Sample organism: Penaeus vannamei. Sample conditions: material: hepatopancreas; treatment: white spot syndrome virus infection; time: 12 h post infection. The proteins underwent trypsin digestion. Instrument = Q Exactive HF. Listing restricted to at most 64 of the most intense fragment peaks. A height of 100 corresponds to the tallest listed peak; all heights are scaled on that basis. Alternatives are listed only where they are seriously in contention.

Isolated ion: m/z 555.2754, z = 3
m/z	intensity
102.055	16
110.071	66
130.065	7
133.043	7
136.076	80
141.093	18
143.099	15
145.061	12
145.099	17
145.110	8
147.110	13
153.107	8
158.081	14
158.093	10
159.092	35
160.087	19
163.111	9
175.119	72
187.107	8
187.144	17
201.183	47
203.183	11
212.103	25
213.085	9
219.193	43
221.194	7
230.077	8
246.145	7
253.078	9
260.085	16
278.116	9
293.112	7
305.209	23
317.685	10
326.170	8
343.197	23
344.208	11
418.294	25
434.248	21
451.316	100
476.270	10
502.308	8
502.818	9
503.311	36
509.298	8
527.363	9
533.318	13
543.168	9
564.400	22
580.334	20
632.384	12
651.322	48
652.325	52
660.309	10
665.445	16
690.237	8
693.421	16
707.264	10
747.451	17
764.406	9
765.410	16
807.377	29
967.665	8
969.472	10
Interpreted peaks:
102.055	E immonium
136.076	Y immonium
145.061	b2
260.085	b3
305.209	intact tag
451.316	y1
543.168	b6-NH3
564.400	y2
665.445	y3
690.237	b7-NH3
707.264	b7
Possible peptides:
- SGDADNFYETLK(+304.21)	very strong
Mods: an iTRAQ 8-plex tag on K12
Chemical formula: C66[13C]7H110N17[15N]O26
Precursor error: -0.0 ppm
Cleavages seen: 6 of 11
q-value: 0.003
Organism: Penaeus vannamei
Precursor neutral mass: 1662.804 Da
Residues whose order the peaks leave open: S1-G2, A4-F7, Y8-E9